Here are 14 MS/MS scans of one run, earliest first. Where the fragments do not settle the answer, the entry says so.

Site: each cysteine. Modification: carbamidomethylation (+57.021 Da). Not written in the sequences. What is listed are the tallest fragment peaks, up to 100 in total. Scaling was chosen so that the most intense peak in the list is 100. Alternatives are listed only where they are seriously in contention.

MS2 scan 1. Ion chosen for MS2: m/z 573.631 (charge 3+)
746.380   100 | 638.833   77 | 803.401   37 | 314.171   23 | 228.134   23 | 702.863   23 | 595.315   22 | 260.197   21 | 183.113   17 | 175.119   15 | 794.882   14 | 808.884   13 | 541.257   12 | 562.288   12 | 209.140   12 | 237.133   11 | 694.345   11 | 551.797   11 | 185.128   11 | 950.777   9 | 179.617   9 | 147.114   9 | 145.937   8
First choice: LNSQSSGSRQEGTVIR
Conf.: good, 90%
PTMs: none | Elemental formula: C68H119N25O27 | Protein match: Ribonuclease R (rnr, A0ABM5M0Y5) | Protein's organism: Bacillus atrophaeus | Stretches of unproven order: G7-I15
Peak labels: 175.119 [y1]; 551.797 [y10++]; 595.315 [y11++]; 638.833 [y12++]; 702.863 [y13++]; 746.380 [y14++]; 803.401 [y15++]; 228.134 [b2]; 694.345 [y13-NH3++]; 794.882 [y15-NH3++]

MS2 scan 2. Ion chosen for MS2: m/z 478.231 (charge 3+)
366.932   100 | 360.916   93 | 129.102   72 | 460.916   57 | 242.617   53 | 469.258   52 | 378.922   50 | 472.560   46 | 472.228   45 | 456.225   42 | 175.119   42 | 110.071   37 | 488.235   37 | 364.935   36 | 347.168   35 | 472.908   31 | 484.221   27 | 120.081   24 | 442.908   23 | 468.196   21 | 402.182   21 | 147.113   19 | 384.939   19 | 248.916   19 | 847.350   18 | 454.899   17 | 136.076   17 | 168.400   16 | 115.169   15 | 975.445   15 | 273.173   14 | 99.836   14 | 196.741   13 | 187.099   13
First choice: EGSAIKDTFHGDR
Conf.: good, 90%
PTMs: none | Elemental formula: C60H93N19O22 | Protein match: UDP-glucose 6-dehydrogenase (BATR1942_16035, A0ABN3ZES7) | Protein's organism: Bacillus atrophaeus | Stretches of unproven order: E1-I5, K6-F9, G11-D12
Peak labels: 175.119 [y1]; 347.168 [y3]; 484.221 [y4]; 242.617 [y4++]; 975.445 [y8]; 488.235 [y8++]; 472.228 [parent-H2O+++]; 472.560 [parent-NH3+++]; 110.071 [Imm-H]; 120.081 [Imm-F]

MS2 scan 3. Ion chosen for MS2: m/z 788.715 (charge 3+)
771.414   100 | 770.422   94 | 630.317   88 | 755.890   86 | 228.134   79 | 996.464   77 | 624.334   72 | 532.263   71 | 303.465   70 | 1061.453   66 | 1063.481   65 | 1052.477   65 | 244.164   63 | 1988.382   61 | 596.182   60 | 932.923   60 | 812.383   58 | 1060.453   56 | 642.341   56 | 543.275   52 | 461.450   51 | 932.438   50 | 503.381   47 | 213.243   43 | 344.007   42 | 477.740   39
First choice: GAVQQQEAQQHEGTLQQQEAR
Conf.: tentative, 60%
Close rivals: none of these (tentative, 40%)
Peak labels: 228.134 [b3]; 812.383 [b8]; 932.438 [y16-NH3++]; 996.464 [y17-NH3++]

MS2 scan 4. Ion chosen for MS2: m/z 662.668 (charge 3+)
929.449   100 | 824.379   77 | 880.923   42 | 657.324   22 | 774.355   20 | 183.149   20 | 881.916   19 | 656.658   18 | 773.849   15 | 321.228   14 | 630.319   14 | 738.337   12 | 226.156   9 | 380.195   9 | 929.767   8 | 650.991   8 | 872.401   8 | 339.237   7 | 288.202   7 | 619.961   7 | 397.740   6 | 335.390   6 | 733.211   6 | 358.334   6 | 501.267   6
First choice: KPITASEEELEENNRAR
Conf.: good, 90%
PTMs: none | Elemental formula: C81H136N26O32 | Protein match: Ribosomal RNA small subunit methyltransferase H (mraW, A0ABM5LVV4) | Protein's organism: Bacillus atrophaeus | Stretches of unproven order: S6-E11, E12-R17
Peak labels: 380.195 [y6++]; 738.337 [y12++]; 773.849 [y13++]; 824.379 [y14++]; 880.923 [y15++]; 929.449 [y16++]; 226.156 [b2]; 339.237 [b3]; 872.401 [y15-NH3++]; 321.228 [b3-H2O]; 656.658 [parent-H2O+++]; 774.355 [y13++ isotope]

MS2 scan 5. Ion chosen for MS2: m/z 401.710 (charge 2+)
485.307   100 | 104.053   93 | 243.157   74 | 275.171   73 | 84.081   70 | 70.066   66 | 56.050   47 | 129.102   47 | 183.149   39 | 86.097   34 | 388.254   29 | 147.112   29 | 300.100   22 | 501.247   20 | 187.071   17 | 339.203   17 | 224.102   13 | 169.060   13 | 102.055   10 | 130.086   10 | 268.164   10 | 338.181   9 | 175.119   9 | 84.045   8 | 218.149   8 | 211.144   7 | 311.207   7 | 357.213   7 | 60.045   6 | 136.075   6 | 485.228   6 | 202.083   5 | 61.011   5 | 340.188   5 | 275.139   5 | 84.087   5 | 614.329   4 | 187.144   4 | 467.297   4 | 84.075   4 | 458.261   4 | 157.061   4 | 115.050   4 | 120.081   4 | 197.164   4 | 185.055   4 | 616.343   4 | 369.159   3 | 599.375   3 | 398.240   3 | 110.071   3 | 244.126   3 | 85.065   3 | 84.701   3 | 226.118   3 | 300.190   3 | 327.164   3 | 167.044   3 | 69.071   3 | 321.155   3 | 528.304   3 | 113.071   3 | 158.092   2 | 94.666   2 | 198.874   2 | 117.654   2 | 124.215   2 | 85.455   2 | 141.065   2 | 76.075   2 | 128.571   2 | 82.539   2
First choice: EGMPIGAK
Conf.: firm, 99%
PTMs: none | Elemental formula: C34H59N9O11S | Protein match: Large ribosomal subunit protein uL5 (rplE, A0ABM5M3M0) | Protein's organism: Bacillus atrophaeus | Stretches of unproven order: E1-G2
Peak labels: 147.112 [y1]; 218.149 [y2]; 275.171 [y3]; 388.254 [y4]; 485.307 [y5]; 243.157 [y5++]; 616.343 [y6]; 187.071 [b2]; 129.102 [y1-H2O]; 130.086 [y1-NH3]; 169.060 [b2-H2O]; 300.100 [b3-H2O]; 102.055 [a1]; 183.149 [internal-PI-CO]; 211.144 [internal-PI]; 268.164 [internal-PIG]; 339.203 [internal-PIGA]; 70.066 [Imm-P]; 84.045 [Imm-E-H2O]; 84.081 [Imm-K-NH3]; 86.097 [Imm-L/I]; 104.053 [Imm-M]

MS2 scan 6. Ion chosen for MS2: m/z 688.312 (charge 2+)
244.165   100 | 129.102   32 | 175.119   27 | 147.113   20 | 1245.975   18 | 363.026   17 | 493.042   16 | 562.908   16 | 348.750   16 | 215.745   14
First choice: NNGEDNDM[Oxidation]LIPK
Conf.: tentative, 60%
Close rivals: none of these (tentative, 40%)
Peak labels: 147.113 [y1]; 244.165 [y2]; 129.102 [y1-H2O]

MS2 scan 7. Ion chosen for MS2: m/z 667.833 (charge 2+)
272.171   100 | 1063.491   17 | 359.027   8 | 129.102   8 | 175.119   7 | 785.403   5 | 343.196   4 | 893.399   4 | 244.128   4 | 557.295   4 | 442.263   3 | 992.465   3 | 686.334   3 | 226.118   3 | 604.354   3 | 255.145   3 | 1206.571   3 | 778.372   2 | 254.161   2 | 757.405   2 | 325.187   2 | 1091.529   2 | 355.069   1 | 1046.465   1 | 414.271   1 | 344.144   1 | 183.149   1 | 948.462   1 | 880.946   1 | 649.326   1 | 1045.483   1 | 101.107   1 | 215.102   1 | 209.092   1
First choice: KDVVDEVYDPR
Conf.: firm, 99%
PTMs: none | Elemental formula: C58H91N15O21 | Protein match: Transcription termination/antitermination protein NusA (nusA, A0ABM5LWM3) | Protein's organism: Bacillus atrophaeus | Stretches of unproven order: none
Peak labels: 175.119 [y1]; 272.171 [y2]; 649.326 [y5]; 778.372 [y6]; 893.399 [y7]; 992.465 [y8]; 1091.529 [y9]; 1206.571 [y10]; 244.128 [b2]; 343.196 [b3]; 442.263 [b4]; 557.295 [b5]; 686.334 [b6]; 785.403 [b7]; 948.462 [b8]; 1063.491 [b9]; 254.161 [y2-H2O]; 255.145 [y2-NH3]; 226.118 [b2-H2O]; 325.187 [b3-H2O]; 1045.483 [b9-H2O]; 1046.465 [b9-NH3]; 101.107 [a1]; 414.271 [a4]; 757.405 [a7]; 215.102 [internal-DV]; 344.144 [internal-VDE]

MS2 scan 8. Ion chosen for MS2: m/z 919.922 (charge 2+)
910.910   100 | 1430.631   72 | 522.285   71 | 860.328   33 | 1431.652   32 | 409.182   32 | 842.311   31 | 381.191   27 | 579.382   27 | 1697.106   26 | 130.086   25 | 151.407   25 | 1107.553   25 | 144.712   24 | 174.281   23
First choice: EAAHSCGFKDVDEFVK
Conf.: tentative, 60%
Close rivals: none of these (tentative, 40%)
Peak labels: 522.285 [y4]; 409.182 [b4]; 860.328 [b8]; 130.086 [y1-NH3]; 842.311 [b8-H2O]; 381.191 [a4]; 910.910 [parent-H2O++]

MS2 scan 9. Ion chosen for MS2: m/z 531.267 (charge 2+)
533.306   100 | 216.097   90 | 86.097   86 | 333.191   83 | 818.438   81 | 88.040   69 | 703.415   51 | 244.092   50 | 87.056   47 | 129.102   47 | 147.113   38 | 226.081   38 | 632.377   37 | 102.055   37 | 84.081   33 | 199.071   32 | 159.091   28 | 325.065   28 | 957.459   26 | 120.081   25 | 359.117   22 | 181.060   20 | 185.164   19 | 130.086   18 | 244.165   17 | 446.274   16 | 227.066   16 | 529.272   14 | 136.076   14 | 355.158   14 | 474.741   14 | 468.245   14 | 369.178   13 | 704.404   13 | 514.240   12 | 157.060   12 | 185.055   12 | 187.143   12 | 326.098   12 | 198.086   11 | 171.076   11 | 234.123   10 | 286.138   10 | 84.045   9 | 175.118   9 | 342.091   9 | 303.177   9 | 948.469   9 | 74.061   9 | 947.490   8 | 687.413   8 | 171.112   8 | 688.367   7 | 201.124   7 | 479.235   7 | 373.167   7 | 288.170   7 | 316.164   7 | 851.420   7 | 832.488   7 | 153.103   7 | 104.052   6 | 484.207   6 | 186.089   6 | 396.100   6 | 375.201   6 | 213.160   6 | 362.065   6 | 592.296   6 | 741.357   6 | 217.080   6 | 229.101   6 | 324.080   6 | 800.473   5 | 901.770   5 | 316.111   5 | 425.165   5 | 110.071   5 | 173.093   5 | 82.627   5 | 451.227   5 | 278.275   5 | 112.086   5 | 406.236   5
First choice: NEDAVSLWK
Conf.: firm, 99%
PTMs: none | Elemental formula: C47H72N12O16 | Protein match: Aminomethyltransferase (gcvT, A0ABN3ZFM5) | Protein's organism: Bacillus atrophaeus | Stretches of unproven order: none
Peak labels: 147.113 [y1]; 333.191 [y2]; 446.274 [y3]; 533.306 [y4]; 632.377 [y5]; 703.415 [y6]; 818.438 [y7]; 947.490 [y8]; 244.092 [b2]; 359.117 [b3]; 129.102 [y1-H2O]; 130.086 [y1-NH3]; 316.164 [y2-NH3]; 226.081 [b2-H2O]; 227.066 [b2-NH3]; 342.091 [b3-NH3]; 87.056 [a1]; 216.097 [a2]; 171.112 [internal-AV]; 201.124 [internal-SL]; 286.138 [internal-DAV]; 316.111 [internal-EDA]; 84.045 [Imm-E-H2O]; 84.081 [Imm-K-NH3]; 86.097 [Imm-L/I]; 88.040 [Imm-D]; 102.055 [Imm-E]; 159.091 [Imm-W]

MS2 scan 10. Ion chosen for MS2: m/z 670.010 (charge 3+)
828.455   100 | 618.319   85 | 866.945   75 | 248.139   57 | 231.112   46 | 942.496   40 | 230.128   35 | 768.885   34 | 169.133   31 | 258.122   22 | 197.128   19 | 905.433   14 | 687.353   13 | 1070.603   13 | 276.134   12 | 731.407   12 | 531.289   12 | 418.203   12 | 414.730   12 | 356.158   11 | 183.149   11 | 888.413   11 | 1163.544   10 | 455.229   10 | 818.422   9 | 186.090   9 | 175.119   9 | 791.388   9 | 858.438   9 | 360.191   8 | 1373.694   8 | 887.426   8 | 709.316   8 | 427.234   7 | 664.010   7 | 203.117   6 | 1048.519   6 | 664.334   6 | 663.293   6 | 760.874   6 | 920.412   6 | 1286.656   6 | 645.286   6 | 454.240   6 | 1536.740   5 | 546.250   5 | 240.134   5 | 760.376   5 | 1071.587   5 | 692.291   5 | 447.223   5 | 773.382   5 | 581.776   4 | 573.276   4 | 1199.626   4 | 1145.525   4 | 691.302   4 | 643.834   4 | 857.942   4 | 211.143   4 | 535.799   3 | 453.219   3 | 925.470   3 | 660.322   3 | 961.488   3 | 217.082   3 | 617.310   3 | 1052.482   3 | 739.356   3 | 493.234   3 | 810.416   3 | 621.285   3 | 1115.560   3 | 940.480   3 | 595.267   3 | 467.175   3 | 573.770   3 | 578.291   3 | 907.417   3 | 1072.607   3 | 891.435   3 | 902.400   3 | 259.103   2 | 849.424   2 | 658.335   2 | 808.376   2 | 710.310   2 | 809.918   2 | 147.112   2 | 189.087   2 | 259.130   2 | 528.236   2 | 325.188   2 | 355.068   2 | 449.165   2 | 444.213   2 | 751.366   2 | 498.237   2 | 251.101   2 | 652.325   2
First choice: QFPVYSSEKNPISINER
Conf.: firm, 99%
PTMs: none | Elemental formula: C89H138N24O29 | Protein match: Bacteriocin-associated integral membrane protein (BATR1942_20270, A0ABM5M486) | Protein's organism: Bacillus atrophaeus | Stretches of unproven order: N15-E16
Peak labels: 175.119 [y1]; 418.203 [y3]; 531.289 [y4]; 618.319 [y5]; 731.407 [y6]; 828.455 [y7]; 414.730 [y7++]; 942.496 [y8]; 1070.603 [y9]; 535.799 [y9++]; 1199.626 [y10]; 1286.656 [y11]; 643.834 [y11++]; 1373.694 [y12]; 687.353 [y12++]; 768.885 [y13++]; 818.422 [y14++]; 866.945 [y15++]; 940.480 [y16++]; 276.134 [b2]; 925.470 [y8-NH3]; 760.376 [y13-NH3++]; 857.942 [y15-H2O++]; 858.438 [y15-NH3++]; 258.122 [b2-H2O]; 259.103 [b2-NH3]; 356.158 [b3-NH3]; 454.240 [b4-H2O]; 455.229 [b4-NH3]; 617.310 [b5-H2O]; 920.412 [b8-H2O]; 1048.519 [b9-H2O]; 1163.544 [b10-NH3]; 581.776 [b10-H2O++]; 248.139 [a2]; 664.010 [parent-H2O+++]; 664.334 [parent-NH3+++]; 169.133 [internal-PV-CO]; 183.149 [internal-PI-CO]; 189.087 [internal-SE-CO]; 197.128 [internal-PV]; 211.143 [internal-PI]; 217.082 [internal-SE]; 251.101 [internal-YS]; 325.188 [internal-NPI]; 360.191 [internal-PVY]; 447.223 [internal-PVYS]; 467.175 [internal-YSSE]; 663.293 [internal-PVYSSE]; 760.874 [y13-NH3++ isotope]

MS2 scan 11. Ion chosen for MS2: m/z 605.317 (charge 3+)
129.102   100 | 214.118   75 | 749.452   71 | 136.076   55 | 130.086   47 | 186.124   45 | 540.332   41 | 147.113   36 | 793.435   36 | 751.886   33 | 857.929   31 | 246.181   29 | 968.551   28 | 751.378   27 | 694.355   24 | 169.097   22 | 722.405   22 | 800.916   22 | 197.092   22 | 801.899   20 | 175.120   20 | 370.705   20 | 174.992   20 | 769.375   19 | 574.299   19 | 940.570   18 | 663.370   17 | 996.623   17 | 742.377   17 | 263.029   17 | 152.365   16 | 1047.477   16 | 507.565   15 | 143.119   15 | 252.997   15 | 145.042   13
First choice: VNVNSTYDKAFETVVK
Conf.: firm, 99%
PTMs: none | Elemental formula: C81H128N20O27 | Protein match: Carboxy-terminal processing protease (BATR1942_08490, A0ABM5LXJ9) | Protein's organism: Bacillus atrophaeus | Stretches of unproven order: S5-K9, F11-V14
Peak labels: 147.113 [y1]; 246.181 [y2]; 722.405 [y6]; 793.435 [y7]; 694.355 [y12++]; 751.378 [y13++]; 800.916 [y14++]; 857.929 [y15++]; 214.118 [b2]; 129.102 [y1-H2O]; 130.086 [y1-NH3]; 742.377 [y13-H2O++]; 197.092 [b2-NH3]; 186.124 [a2]; 136.076 [Imm-Y]; 751.886 [y13++ isotope]

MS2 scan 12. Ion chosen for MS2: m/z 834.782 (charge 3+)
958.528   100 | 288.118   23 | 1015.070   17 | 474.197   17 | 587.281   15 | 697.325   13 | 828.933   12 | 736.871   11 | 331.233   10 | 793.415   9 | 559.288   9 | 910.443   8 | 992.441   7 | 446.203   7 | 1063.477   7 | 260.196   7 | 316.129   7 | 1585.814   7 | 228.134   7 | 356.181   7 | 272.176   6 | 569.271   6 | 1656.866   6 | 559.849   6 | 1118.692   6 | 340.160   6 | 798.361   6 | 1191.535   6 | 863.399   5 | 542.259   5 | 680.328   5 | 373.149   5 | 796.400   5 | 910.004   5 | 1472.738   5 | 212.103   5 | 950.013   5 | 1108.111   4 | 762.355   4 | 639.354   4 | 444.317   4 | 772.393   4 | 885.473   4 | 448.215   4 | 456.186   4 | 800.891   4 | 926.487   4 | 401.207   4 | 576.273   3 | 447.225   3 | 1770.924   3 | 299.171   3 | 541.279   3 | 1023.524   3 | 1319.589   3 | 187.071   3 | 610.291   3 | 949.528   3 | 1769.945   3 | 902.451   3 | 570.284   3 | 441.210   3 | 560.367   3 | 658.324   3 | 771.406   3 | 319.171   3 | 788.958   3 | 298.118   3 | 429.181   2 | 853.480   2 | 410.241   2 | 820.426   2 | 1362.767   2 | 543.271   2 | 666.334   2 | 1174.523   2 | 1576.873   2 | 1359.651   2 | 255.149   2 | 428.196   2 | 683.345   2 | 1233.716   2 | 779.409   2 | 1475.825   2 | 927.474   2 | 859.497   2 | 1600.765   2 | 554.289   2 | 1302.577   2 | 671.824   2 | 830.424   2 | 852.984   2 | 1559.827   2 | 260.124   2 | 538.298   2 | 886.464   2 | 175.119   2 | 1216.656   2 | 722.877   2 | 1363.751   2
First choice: TGEWLPNQTLEDIREYLIAIK
Conf.: firm, 99%
PTMs: none | Elemental formula: C114H180N28O35 | Protein match: Isocitrate dehydrogenase [NADP] (BATR1942_12350, A0ABM5M049) | Protein's organism: Bacillus atrophaeus | Stretches of unproven order: T1-E3, I13-L17, I20-K21
Peak labels: 260.196 [y2]; 331.233 [y3]; 444.317 [y4]; 1118.692 [y9]; 559.849 [y9++]; 1233.716 [y10]; 1362.767 [y11]; 1475.825 [y12]; 1576.873 [y13]; 788.958 [y13++]; 852.984 [y14++]; 910.004 [y15++]; 958.528 [y16++]; 1015.070 [y17++]; 1108.111 [y18++]; 288.118 [b3]; 474.197 [b4]; 587.281 [b5]; 949.528 [y16-H2O++]; 950.013 [y16-NH3++]; 456.186 [b4-H2O]; 569.271 [b5-H2O]; 260.124 [a3]; 446.203 [a4]; 559.288 [a5]; 187.071 [internal-GE]; 212.103 [internal-PN]; 298.118 [internal-EW-H2O]; 316.129 [internal-EW]; 340.160 [internal-PNQ]; 373.149 [internal-GEW]; 441.210 [internal-PNQT]; 554.289 [internal-PNQTL]; 853.480 [y14++ isotope]
Probable co-eluting peptide: INAVEMLMPALQQAETWQESGR, charge 3, m/z 834.75; its peaks: 175.119 [y1]; 228.134 [b2]; 299.171 [b3]; 319.171 [y3]; 448.215 [y4]; 576.273 [y5]; 658.324 [b6]; 762.355 [y6]; 771.406 [b7]; 863.399 [y7]; 902.451 [b8]; 992.441 [y8]; 1063.477 [y9]; 1191.535 [y10]; 1319.589 [y11]; 1600.765 [y14]

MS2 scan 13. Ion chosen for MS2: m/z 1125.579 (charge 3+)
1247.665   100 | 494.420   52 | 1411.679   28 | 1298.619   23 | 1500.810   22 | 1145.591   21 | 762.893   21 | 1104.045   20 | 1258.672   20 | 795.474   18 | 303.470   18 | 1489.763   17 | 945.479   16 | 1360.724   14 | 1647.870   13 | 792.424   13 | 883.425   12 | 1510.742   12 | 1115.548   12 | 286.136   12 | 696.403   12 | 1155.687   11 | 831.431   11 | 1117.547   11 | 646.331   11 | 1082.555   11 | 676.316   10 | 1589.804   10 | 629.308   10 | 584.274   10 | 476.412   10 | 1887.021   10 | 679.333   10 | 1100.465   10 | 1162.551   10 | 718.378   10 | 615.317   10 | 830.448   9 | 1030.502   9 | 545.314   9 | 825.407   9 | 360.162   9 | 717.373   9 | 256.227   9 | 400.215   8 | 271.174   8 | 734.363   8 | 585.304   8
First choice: LVQAGQVVSEDIEVGMMVEIPSTAVIADQFAK
Conf.: tentative, 60%
Close rivals: none of these (tentative, 40%)
Peak labels: 679.333 [y6]; 792.424 [y7]; 1247.665 [y12]; 1360.724 [y13]; 1489.763 [y14]; 696.403 [b7]; 795.474 [b8]; 945.479 [y18-H2O++]

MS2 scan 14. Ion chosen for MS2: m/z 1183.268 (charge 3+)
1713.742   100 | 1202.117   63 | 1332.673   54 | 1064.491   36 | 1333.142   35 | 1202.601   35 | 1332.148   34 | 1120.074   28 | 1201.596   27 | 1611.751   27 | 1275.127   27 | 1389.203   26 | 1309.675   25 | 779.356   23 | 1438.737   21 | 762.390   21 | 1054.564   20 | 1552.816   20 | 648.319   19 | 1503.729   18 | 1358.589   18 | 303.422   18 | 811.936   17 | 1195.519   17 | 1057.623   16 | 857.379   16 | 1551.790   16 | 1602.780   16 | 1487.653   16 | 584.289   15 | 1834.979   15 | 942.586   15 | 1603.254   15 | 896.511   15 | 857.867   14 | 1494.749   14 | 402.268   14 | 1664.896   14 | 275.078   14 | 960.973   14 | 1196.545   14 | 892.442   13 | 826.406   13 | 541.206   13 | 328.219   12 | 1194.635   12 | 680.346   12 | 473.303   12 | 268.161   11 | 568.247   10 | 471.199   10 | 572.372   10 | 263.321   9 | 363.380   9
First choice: TIISENNLNFYMTAAAELLEDHDAVTVVAAAIK
Conf.: good, 90%
PTMs: none | Elemental formula: C157H251N39O52S | Protein match: DEAD-box ATP-dependent RNA helicase CshA (cshA, A0ABM5M4I0) | Protein's organism: Bacillus atrophaeus | Stretches of unproven order: T1-I3, S4-L8, T13-E17, D21-H22, A24-V27, A30-K33
Peak labels: 402.268 [y4]; 473.303 [y5]; 572.372 [y6]; 942.586 [y10]; 1057.623 [y11]; 1309.675 [y13]; 1438.737 [y14]; 1551.790 [y15]; 1664.896 [y16]; 1054.564 [y21++]; 1120.074 [y22++]; 1201.596 [y23++]; 1275.127 [y24++]; 1332.148 [y25++]; 328.219 [b3]
Probable co-eluting peptide: CNPVLLEPIMKVEVVIPEEYMGDIMGDITSR, charge 3, m/z 1183.26; its peaks: 275.078 [b2]; 471.199 [b4]; 648.319 [y6]; 826.406 [b7]; 892.442 [y8]; 1064.491 [y10]; 1358.589 [y12]

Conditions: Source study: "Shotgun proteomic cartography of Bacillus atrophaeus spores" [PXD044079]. The sample is from Bacillus atrophaeus ATCC 9372. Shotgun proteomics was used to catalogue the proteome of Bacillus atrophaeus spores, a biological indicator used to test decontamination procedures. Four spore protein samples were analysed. Conditions of this sample: strain: ATCC 9372; material: spores; extract: SDS-PAGE single band, trypsin digest. Protein cleavage by trypsin. MS/MS acquired on Q Exactive HF.